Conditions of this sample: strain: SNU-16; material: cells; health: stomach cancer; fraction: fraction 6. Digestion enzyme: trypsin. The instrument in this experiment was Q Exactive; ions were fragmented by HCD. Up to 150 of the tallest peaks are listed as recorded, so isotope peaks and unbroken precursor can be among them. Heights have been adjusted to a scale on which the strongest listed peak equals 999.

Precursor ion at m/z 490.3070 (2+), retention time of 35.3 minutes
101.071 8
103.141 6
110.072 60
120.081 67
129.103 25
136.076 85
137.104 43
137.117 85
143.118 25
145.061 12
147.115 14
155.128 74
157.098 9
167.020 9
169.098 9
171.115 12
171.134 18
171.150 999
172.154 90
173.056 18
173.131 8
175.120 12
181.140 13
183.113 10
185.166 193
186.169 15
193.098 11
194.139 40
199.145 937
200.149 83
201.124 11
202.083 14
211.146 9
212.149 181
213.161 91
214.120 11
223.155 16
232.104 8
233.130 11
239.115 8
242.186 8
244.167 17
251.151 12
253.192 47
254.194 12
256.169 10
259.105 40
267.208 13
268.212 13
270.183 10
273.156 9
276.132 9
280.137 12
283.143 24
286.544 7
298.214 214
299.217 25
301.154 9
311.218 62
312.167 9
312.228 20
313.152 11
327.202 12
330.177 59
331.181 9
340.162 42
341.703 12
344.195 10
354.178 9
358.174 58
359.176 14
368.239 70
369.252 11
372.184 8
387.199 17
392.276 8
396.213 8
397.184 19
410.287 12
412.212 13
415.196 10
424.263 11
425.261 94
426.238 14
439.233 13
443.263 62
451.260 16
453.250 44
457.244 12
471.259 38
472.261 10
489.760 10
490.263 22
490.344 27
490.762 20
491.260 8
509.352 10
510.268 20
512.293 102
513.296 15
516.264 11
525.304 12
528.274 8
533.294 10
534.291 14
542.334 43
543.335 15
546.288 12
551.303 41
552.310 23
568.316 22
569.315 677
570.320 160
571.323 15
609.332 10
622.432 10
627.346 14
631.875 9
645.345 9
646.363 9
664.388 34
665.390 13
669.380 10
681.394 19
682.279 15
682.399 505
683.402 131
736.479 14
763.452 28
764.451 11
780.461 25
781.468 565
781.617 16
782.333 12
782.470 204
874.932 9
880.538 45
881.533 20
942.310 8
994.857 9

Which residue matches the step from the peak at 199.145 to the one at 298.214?
Gap of 99.069 observed, consistent with residue mass 99.068 for valine (V).

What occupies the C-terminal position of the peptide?
That is lysine (K).

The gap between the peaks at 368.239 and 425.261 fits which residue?
Difference 57.022, in line with glycine (G) (residue mass 57.021).

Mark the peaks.
129.103 is internal GV-CO, 137.117 is y1-H2O, 145.061 is internal GS, 155.128 is y1, 157.098 is internal GV, 171.150 is a2, 172.154 is a2 iso1, 185.166 is internal VL-CO, 186.169 is internal VL-CO iso1, 194.139 is y2-H2O, 199.145 is b2, 200.149 is b2 iso1, 202.083 is internal GSG, 212.149 is y2, 213.161 is internal VL, 214.120 is internal GGV, 259.105 is internal GSGG, 270.183 is internal VLG, 298.214 is b3, 299.217 is b3 iso1, 301.154 is internal SGGV, 311.218 is y3, 312.228 is internal VVL, 341.703 is y8 2+, 368.239 is y4, 369.252 is internal VVLG, 425.261 is y5, 512.293 is y6, 513.296 is y6 iso1, 551.303 is y7-H2O, 552.310 is y7-H2O iso1, 569.315 is y7, 570.320 is y7 iso1, 571.323 is y7 iso2, 664.388 is y8-H2O, 665.390 is y8-H2O iso1, 682.399 is y8, 683.402 is y8 iso1, 763.452 is y9-H2O, 764.451 is y9-H2O iso1, 781.468 is y9, 782.470 is y9 iso1, 880.538 is y10

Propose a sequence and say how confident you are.
VVVLGSGGVGK[Label:13C(6)15N(2)]
Confidence: confident, 99%
Also possible: none found

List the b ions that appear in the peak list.
b2 and b3.

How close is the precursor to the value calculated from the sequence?
The theoretical value, m/z 490.3049, yields a relative error of +4.2 ppm.